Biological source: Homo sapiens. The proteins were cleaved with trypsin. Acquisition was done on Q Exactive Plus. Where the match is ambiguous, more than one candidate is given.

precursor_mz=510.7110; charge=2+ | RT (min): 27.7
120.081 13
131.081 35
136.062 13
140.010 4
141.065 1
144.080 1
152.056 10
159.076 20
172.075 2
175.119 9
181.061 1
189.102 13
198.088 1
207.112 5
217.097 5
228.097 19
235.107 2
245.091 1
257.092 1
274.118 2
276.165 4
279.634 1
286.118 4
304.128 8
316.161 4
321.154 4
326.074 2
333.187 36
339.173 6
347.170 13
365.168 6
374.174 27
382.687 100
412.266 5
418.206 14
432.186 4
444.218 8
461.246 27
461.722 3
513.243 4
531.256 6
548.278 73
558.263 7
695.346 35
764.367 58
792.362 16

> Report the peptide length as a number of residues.
9 residues long.

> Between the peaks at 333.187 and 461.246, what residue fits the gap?
Between the peaks lies a gap of 128.059, matching glutamine (Q), for which the residue mass is 128.059.

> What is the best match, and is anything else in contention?
SAS(+79.97)FSQGTR, probability 0.99

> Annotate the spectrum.
immonium F at 120.081; a2 at 131.081; b2-H2O at 141.065; b2 at 159.076; y1 at 175.119; int FS-CO at 207.112; int FS-H2O at 217.097; b3-H3PO4 at 228.097; int FS at 235.107; y2 at 276.165; y3-NH3 at 316.161; b3 at 326.074; y3 at 333.187; y6-H2O++ at 339.173; y7-H3PO4++ at 382.687; y8-H3PO4++ at 418.206; y4-NH3 at 444.218; y4 at 461.246; precursor-H3PO4++ at 461.722; y5-NH3 at 531.256; y5 at 548.278; y6 at 695.346; y7-H3PO4 at 764.367

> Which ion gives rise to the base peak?
m/z 382.687 is due to y7-H3PO4++, that is, the last 7 residues (SFSQGTR), charge 2+ after loss of phosphoric acid.

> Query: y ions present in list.
y1, y2, y3, y4, y5 and y6.

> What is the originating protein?
GRB2-associated-binding protein 2 (GAB2, Q9UQC2), residues 208 to 216.